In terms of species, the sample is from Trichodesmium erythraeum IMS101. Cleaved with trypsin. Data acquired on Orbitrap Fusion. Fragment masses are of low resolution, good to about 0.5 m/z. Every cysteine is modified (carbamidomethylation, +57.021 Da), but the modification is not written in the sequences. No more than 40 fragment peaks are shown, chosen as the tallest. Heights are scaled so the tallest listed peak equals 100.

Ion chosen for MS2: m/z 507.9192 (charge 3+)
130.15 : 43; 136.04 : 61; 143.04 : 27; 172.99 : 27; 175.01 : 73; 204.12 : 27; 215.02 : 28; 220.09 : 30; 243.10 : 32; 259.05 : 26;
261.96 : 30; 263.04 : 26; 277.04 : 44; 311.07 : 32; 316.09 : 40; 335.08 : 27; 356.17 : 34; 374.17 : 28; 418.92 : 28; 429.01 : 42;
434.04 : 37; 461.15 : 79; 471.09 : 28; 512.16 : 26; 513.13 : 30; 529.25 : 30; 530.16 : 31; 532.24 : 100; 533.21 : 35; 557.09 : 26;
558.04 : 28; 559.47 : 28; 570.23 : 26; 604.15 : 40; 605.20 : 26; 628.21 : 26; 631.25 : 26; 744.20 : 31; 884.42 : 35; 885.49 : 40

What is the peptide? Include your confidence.
ADEEGLEFVASGIGK (99%)

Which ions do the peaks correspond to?
204.12  y2
374.17  y4
461.15  y5
532.24  y6
631.25  y7
604.15  y12++
744.20  b7
356.17  y4-H2O
316.09  b3 or y7++
533.21  y6 isotope

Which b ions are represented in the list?
b7.

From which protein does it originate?
Uncharacterized protein (Tery_3933, Q10XR0), residues 189 to 203.

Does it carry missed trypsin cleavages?
No missed cleavages.

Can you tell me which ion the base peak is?
Identity of m/z 532.24: y6 - the last 6 residues (ASGIGK), charge 1+.